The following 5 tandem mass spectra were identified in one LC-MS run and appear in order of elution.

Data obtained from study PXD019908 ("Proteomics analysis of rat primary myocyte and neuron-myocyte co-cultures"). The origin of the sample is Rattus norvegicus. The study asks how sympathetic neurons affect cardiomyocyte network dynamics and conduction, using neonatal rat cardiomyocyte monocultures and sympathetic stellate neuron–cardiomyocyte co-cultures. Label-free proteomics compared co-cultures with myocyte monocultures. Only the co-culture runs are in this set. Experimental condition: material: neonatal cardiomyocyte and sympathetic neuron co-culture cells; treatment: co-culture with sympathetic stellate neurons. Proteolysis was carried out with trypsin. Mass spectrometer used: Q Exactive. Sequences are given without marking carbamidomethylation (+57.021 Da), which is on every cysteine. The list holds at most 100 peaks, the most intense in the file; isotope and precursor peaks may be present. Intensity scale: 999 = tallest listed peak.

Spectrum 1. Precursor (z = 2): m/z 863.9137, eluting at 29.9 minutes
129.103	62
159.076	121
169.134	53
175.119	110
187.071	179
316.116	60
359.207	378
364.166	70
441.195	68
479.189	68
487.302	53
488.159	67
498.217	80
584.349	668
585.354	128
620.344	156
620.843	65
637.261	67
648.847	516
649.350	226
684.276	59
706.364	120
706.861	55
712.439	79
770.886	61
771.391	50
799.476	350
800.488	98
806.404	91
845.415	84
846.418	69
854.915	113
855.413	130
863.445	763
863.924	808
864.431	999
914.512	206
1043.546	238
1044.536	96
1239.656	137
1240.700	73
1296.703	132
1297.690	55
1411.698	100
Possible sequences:
* DAEDGPVEDSKPKPSR - 0.99
Calculated monoisotopic mass: 1725.8170 Da
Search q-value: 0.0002
Observed mass: 1725.813 Da
Stretches of unproven order: P6-V7, P14-S15
Labelled peaks: a2 = 159.076; y1 = 175.119; b2 = 187.071; b3 = 316.116; y3 = 359.207; int. PVED = 441.195; y4 = 487.302; b5 = 488.159; y5 = 584.349; y5 isotope = 585.354; y11^2+ = 620.344; y11^2+ isotope = 620.843; y12^2+ = 648.847; y12^2+ isotope = 649.350; b7 = 684.276; y13^2+ = 706.364; y13^2+ isotope = 706.861; y6 = 712.439; y14^2+ = 770.886; y14^2+ isotope = 771.391; y7 = 799.476; y15^2+ = 806.404; precursor-H2O^2+ = 854.915; precursor-NH3^2+ = 855.413; y8 = 914.512; y9 = 1043.546; y11 = 1239.656; y12 = 1296.703; y13 = 1411.698

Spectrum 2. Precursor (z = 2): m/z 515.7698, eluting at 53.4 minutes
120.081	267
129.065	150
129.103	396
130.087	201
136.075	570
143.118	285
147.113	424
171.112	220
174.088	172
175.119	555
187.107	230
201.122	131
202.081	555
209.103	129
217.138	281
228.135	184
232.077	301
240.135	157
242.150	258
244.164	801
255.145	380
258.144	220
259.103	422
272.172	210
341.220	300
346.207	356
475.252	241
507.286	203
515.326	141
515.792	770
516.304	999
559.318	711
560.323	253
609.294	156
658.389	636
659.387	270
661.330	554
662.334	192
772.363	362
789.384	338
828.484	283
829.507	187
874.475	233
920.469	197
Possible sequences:
* AGIQWEAQK - 0.99
Calculated monoisotopic mass: 1029.5243 Da
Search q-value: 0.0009
Observed mass: 1029.525 Da
Stretches of unproven order: A1-G2, A7-Q8
Labelled peaks: b2 = 129.065; y1-H2O = 129.103; y1-NH3 = 130.087; y1 = 147.113; b3 = 242.150; y2-NH3 = 258.144; y3 = 346.207; y4 = 475.252; y5 = 661.330; y5 isotope = 662.334; y6-NH3 = 772.363; y6 = 789.384

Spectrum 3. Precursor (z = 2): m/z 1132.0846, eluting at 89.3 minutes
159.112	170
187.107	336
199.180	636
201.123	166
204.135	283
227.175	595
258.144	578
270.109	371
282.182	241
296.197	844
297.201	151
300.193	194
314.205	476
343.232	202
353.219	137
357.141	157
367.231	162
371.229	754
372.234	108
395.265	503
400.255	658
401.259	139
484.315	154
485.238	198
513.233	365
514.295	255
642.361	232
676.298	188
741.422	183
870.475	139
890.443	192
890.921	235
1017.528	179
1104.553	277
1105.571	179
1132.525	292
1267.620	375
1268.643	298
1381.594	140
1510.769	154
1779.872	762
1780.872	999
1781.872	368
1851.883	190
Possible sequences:
* IISVAPGDSGVYSFEVQNPVGK - 0.99
Calculated monoisotopic mass: 2262.1532 Da
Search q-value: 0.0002
Observed mass: 2262.155 Da
Stretches of unproven order: V4-A5, P6-D8, S9-V11, P19-V20, G21-K22
Labelled peaks: y2-NH3 = 187.107; a2 = 199.180; int. IS = 201.123; y2 = 204.135; b2 = 227.175; int. SVA = 258.144; int. PGD = 270.109; int. ISV-H2O = 282.182; b3-H2O = 296.197; b3-H2O isotope = 297.201; int. ISV = 300.193; b3 = 314.205; int. PGDS = 357.141; int. ISVA = 371.229; int. ISVA isotope = 372.234; b4-H2O = 395.265; y4 = 400.255; y4 isotope = 401.259; b5 = 484.315; int. PGDSGV = 513.233; y5 = 514.295; y6 = 642.361; y7 = 741.422; y8 = 870.475; y17^2+ = 890.443; y9 = 1017.528; y10 = 1104.553; y11 = 1267.620; y14 = 1510.769; y17 = 1779.872; y17 isotope = 1780.872; y17 2nd isotope = 1781.872

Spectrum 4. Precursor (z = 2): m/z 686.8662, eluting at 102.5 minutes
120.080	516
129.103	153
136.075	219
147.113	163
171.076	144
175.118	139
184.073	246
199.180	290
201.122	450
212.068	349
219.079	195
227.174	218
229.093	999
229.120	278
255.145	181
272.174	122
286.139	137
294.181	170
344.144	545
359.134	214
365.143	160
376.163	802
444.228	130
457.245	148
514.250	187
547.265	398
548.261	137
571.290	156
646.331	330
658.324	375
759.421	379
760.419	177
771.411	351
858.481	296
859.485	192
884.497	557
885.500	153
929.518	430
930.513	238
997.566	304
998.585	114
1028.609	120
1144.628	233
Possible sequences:
* NNFIIISNYFK - 0.99
Calculated monoisotopic mass: 1371.7187 Da
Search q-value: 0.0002
Observed mass: 1371.718 Da
Stretches of unproven order: none
Labelled peaks: Imm-F = 120.080; y1-H2O = 129.103; Imm-Y = 136.075; y1 = 147.113; int. II-CO = 199.180; int. IS = 201.122; b2-NH3 = 212.068; int. II = 227.174; b2 = 229.093; y2 = 294.181; b3-NH3 = 359.134; int. SNY = 365.143; b3 = 376.163; y3 = 457.245; y4 = 571.290; y5 = 658.324; y6 = 771.411; y7 = 884.497; y7 isotope = 885.500; y8 = 997.566; y9 = 1144.628

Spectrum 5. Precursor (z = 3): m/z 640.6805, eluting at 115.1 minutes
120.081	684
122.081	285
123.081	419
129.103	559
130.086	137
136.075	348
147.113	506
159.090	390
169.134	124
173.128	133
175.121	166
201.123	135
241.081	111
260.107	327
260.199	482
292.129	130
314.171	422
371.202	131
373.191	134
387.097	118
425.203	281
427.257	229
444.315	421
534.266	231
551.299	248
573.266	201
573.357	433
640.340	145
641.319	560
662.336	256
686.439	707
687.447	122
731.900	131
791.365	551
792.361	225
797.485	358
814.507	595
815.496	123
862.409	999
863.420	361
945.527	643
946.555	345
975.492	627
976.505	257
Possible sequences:
* KNQYQEALMQLEAILK - 0.99
Calculated monoisotopic mass: 1919.0186 Da
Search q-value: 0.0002
Observed mass: 1919.020 Da
Stretches of unproven order: K1-Q3, A13-I14
Labelled peaks: y1-H2O = 129.103; y1-NH3 = 130.086; Imm-Y = 136.075; y1 = 147.113; int. MQ = 260.107; y2 = 260.199; int. QY = 292.129; int. EAL = 314.171; b3 = 371.202; int. LMQ = 373.191; int. LEAI = 427.257; y4 = 444.315; b4 = 534.266; y5 = 573.357; b5 = 662.336; y6 = 686.439; y6 isotope = 687.447; b6 = 791.365; y7-NH3 = 797.485; y7 = 814.507; b7 = 862.409; y8 = 945.527; b8 = 975.492